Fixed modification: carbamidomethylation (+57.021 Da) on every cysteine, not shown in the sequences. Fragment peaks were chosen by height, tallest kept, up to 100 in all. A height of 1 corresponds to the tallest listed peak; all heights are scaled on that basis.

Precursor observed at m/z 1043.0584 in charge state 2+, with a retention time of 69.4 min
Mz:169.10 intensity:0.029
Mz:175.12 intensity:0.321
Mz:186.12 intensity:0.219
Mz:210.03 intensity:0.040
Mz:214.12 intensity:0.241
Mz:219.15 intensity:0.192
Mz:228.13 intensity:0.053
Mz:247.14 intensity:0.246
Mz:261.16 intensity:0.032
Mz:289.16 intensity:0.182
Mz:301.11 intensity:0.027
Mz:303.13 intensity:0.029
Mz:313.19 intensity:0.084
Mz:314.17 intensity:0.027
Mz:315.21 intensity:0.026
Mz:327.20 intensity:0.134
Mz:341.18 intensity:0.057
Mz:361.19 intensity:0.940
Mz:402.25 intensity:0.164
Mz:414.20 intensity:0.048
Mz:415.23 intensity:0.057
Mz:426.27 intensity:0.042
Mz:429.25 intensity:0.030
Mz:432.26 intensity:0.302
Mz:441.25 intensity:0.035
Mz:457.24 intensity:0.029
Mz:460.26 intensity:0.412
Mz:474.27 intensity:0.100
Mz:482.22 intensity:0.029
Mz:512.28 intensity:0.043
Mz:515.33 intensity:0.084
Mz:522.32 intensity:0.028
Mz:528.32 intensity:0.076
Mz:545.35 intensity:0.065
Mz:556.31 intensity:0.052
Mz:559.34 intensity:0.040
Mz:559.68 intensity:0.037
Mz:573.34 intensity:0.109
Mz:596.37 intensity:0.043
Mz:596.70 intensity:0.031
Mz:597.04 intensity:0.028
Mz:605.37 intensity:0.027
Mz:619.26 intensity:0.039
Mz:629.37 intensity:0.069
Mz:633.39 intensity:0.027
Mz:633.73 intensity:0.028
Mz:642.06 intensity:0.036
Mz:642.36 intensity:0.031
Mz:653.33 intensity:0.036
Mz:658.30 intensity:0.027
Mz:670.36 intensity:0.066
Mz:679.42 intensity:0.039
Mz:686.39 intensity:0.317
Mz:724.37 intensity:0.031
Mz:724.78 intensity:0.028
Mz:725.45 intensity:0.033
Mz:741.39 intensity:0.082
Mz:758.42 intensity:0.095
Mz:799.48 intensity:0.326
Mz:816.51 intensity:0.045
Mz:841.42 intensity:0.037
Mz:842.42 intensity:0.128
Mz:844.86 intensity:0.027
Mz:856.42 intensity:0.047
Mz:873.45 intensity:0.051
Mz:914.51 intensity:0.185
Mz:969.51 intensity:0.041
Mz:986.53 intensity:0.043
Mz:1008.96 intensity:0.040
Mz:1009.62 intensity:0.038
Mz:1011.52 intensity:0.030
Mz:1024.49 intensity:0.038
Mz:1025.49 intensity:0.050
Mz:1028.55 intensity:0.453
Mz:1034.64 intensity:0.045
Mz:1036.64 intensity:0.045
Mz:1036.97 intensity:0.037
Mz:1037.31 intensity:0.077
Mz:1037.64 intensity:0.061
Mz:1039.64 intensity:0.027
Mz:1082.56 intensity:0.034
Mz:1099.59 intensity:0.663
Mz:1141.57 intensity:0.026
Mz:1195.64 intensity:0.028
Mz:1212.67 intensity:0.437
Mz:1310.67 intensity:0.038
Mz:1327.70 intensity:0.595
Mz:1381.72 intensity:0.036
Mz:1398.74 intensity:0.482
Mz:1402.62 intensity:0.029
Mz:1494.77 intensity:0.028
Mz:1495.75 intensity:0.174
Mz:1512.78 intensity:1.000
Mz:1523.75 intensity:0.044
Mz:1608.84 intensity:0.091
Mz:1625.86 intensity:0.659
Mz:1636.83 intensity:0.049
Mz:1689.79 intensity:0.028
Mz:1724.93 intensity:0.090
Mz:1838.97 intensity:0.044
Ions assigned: 175.12 -> y(1), 289.16 -> y(2), 402.25 -> y(3), 515.33 -> y(4), 629.37 -> y(5), 686.39 -> y(6), 799.48 -> y(7), 914.51 -> y(8), 1028.55 -> y(9), 1099.59 -> y(10), 1212.67 -> y(11), 1327.70 -> y(12), 1398.74 -> y(13), 1512.78 -> y(14), 1625.86 -> y(15), 1724.93 -> y(16), 1838.97 -> y(17), 247.14 -> b(2), 361.19 -> b(3), 460.26 -> b(4), 573.34 -> b(5), 758.42 -> b(7), 873.45 -> b(8), 986.53 -> b(9), 1011.52 -> y(9)-NH3, 1082.56 -> y(10)-NH3, 1195.64 -> y(11)-NH3, 1310.67 -> y(12)-NH3, 1494.77 -> y(14)-H2O, 1495.75 -> y(14)-NH3, 1608.84 -> y(15)-NH3, 556.31 -> b(5)-NH3, 670.36 -> b(6)-NH3, 741.39 -> b(7)-NH3, 856.42 -> b(8)-NH3, 1381.72 -> b(13)-H2O, 219.15 -> a(2), 432.26 -> a(4), 545.35 -> a(5), 186.12 -> VN-CO internal, 214.12 -> VN internal, 228.13 -> LN internal, 301.11 -> NAD internal, 313.19 -> VNV internal, 327.20 -> NVL internal, 414.20 -> LNAD internal, 426.27 -> VNVL internal, 441.25 -> NVLN internal
Possible sequences:
  FVNVLNADLANDLGNLLNR (99%)
Molecular formula: C91H149N27O29
Monoisotopic mass: 2084.1015 Da
Error: +0.4 ppm
Bonds covered: 17 of 18
Protein: Methionine--tRNA ligase (metG, Q55729)
Residues: 349-367
Taxon: Synechocystis sp.
Measured neutral mass: 2084.102 Da
Order taken from the database: F1-V2

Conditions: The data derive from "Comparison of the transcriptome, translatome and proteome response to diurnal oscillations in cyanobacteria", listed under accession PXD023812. The analysed material came from Synechocystis sp. PCC 6803 substr. GT-I. Experimental condition: strain: PCC 6803 substrain GT-I; material: cells; medium: BG-11; setting: turbidostat photobioreactor, artificial day-night light regime, 7% CO2. The protein sample was treated with trypsin for digestion. Note that the data were acquired on Q Exactive HF with HCD fragmentation.